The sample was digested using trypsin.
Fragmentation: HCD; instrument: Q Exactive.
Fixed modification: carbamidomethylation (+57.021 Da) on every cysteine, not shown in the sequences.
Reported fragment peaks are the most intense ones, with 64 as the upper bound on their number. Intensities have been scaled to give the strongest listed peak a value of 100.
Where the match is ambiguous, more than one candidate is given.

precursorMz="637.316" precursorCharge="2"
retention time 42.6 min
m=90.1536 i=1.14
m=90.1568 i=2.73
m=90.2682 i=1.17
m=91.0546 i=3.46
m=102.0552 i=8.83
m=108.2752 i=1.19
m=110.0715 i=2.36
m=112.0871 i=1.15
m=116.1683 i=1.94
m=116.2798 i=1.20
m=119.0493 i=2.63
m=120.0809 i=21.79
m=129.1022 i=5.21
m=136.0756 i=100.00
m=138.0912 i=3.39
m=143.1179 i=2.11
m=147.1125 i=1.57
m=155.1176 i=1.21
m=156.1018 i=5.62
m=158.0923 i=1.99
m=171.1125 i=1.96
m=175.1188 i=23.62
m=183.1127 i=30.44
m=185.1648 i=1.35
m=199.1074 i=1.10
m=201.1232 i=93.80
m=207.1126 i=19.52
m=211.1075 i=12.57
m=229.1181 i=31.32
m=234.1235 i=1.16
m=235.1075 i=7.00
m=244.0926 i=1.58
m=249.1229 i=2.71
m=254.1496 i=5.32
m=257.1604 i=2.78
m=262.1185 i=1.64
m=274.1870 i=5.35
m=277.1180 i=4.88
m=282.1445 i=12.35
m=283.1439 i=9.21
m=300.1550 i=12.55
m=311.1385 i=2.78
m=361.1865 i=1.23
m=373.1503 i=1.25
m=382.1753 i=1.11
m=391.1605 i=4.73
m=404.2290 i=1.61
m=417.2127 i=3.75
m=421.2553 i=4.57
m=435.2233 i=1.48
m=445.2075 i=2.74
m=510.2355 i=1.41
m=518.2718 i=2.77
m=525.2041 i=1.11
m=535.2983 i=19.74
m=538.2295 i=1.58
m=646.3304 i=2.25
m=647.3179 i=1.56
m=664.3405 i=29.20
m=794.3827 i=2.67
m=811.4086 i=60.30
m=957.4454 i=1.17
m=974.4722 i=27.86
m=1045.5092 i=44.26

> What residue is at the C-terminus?
Arginine, symbol R.

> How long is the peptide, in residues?
Number of residues: 10.

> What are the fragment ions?
175.1188 = y(1) +R | 274.1870 = y(2) +V | 421.2553 = y(3) +F | 535.2983 = y(4) +N | 664.3405 = y(5) +E | 811.4086 = y(6) +F | 974.4722 = y(7) +Y | 1045.5092 = y(8) +A | 229.1181 = b(2) +EV | 300.1550 = b(3) +A | 158.0923 = y(1)-NH3 | 257.1604 = y(2)-NH3 | 404.2290 = y(3)-NH3 | 518.2718 = y(4)-NH3 | 646.3304 = y(5)-H2O | 647.3179 = y(5)-NH3 | 794.3827 = y(6)-NH3 | 957.4454 = y(7)-NH3 | 211.1075 = b(2)-H2O | 282.1445 = b(3)-H2O | 445.2075 = b(4)-H2O | 102.0552 = a(1) | 201.1232 = a(2) | 143.1179 = int. VA-CO | 171.1125 = int. VA | 207.1126 = int. AY-CO | 234.1235 = int. NF-CO | 235.1075 = int. AY | 244.0926 = int. EN | 249.1229 = int. FE-CO | 262.1185 = int. NF | 277.1180 = int. FE | 283.1439 = int. YF-CO | 311.1385 = int. YF | 361.1865 = int. NFV | 373.1503 = int. FEN-H2O | 382.1753 = int. AYF | 391.1605 = int. FEN | 538.2295 = int. FENF | 112.0871 = immonium R-NH3 | 120.0809 = immonium F | 136.0756 = immonium Y

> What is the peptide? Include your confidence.
EVAYFENFVR, probability 0.99

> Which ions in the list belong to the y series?
y1, y2, y3, y4, y5, y6, y7 and y8.

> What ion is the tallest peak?
Ion immonium Y is the peak at m/z 136.0756: the immonium ion of tyrosine.

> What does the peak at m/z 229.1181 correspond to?
You are looking at b(2) at m/z 229.1181, which corresponds to the first 2 residues (EV), charge 1+.